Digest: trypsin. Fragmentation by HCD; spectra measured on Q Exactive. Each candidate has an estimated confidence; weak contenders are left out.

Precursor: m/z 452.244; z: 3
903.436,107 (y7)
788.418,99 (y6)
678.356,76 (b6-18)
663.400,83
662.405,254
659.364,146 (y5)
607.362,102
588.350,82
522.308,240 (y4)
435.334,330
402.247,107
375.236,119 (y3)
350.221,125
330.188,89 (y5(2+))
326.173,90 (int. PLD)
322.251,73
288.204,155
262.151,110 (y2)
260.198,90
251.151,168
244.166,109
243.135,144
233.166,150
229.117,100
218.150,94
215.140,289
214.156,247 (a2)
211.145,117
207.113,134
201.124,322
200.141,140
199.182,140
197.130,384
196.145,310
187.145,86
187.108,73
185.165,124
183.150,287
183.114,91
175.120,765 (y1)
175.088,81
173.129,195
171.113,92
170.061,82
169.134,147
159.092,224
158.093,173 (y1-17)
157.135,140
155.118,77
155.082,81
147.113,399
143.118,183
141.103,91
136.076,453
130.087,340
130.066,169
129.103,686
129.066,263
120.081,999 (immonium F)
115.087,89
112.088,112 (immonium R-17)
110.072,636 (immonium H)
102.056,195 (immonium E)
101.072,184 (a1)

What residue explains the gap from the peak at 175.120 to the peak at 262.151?
Spacing 87.031 -> serine (S), residue mass 87.032.

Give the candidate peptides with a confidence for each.
QIPLDEHFLSR (0.99)